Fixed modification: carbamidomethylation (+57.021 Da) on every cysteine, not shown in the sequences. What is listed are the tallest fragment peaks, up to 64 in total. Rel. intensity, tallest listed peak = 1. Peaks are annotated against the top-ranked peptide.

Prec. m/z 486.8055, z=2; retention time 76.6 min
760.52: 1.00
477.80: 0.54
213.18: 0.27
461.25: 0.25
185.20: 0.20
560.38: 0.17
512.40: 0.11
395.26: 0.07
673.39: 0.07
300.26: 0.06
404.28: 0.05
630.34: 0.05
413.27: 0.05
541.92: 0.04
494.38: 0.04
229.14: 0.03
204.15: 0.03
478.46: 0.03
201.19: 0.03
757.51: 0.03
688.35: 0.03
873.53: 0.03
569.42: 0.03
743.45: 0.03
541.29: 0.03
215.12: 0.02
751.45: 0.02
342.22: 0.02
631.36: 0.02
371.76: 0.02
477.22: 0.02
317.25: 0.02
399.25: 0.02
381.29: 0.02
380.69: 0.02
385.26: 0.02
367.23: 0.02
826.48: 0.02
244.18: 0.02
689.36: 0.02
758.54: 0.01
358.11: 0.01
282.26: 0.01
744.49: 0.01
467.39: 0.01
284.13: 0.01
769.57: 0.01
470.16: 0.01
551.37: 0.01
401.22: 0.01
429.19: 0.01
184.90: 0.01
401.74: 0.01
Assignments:
y2	204.15
y3	317.25
y4	404.28
y5	461.25
y6	560.38
y7	673.39
y8	760.52
y9	873.53
b2	213.18
b4	413.27
b5	512.40
b6	569.42
y8-17	743.45
b4-18	395.26
b5-18	494.38
b8-18	751.45
a2	185.20
p-18(2+)	477.80
y8-17 M+1	744.49
Assignment: VLSLVGSIGK
Est. probability: 99%
Runners-up: none
Mods: none; Calculated mass: 971.6015 Da; Error: -5.2 ppm; Intensity explained: 81%; Bond coverage: 8 of 9; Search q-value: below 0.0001; Source protein: Uncharacterized protein (AB1Y20_016191, A0AB34IE25)

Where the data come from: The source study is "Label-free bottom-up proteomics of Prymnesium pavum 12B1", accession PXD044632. Taxonomy: Prymnesium parvum. Recorded for this sample: strain: 12B1; material: lyophilized cell pellet; extract: tryptic peptides (urea/SDS lysate). The protease used was trypsin. Acquisition details: instrument Orbitrap Fusion, fragmentation CID. Expect fragment mass errors of up to 0.5 m/z.